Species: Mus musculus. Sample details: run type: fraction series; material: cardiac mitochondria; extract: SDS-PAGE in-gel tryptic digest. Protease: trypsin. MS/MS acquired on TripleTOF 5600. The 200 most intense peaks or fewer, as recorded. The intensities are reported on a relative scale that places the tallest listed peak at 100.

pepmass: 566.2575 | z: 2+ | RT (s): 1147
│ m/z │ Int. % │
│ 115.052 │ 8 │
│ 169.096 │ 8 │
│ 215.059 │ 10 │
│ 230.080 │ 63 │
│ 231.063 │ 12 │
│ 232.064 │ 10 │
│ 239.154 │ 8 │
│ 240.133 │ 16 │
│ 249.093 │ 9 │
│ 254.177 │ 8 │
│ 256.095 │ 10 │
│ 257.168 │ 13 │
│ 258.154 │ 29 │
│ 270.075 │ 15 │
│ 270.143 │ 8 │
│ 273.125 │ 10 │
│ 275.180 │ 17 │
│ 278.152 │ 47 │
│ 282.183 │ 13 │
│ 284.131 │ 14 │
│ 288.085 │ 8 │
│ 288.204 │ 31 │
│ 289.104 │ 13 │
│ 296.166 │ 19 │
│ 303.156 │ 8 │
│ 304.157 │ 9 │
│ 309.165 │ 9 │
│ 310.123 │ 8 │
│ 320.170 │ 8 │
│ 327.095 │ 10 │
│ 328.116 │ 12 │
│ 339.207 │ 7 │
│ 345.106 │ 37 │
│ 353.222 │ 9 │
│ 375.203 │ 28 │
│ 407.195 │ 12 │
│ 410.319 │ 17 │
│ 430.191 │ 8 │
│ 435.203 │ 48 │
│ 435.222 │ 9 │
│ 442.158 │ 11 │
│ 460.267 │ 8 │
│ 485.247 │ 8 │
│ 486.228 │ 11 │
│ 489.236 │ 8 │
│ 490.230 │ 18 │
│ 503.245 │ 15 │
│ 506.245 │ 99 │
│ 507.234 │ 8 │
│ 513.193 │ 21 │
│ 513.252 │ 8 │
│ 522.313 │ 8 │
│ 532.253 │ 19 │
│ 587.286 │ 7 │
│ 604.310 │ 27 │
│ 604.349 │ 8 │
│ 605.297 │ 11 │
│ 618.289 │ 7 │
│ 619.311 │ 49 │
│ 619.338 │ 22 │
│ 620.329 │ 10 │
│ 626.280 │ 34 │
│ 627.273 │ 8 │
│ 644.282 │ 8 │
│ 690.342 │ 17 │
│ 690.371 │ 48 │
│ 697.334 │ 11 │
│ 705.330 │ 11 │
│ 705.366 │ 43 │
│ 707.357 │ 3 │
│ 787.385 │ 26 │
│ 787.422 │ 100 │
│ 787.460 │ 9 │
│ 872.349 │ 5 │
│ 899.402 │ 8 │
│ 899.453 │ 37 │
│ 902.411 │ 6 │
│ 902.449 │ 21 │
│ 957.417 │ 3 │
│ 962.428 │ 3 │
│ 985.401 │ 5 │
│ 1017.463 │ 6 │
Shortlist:
#1 GGDDPAIAC(cam)QK, probability 0.99
Formula: C45H74N14O18S | Monoisotopic mass: 1130.5026 Da | Mass error: -1.9 ppm | Share of listed intensity explained: 41% | Backbone bonds with an ion: 8 of 10 | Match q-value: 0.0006 | Protein match: N(4)-(beta-N-acetylglucosaminyl)-L-asparaginase (Aga, Q64191) | Protein positions: 278-288 | Taxon: Mus musculus | Measured neutral mass: 1130.500 Da | Order taken from the database: C9-Q10
Annotation:
435.203: y3
506.245: y4
619.338: y5
690.371: y6
787.422: y7
902.449: y8
1017.463: y9
115.052: b2
230.080: b3
345.106: b4
442.158: b5
513.193: b6
626.280: b7
985.401: b10
327.095: b4-H2O
957.417: a10
282.183: internal PAI
288.085: internal GDD
328.116: internal DDP
353.222: internal PAIA
513.252: internal PAIAC(cam)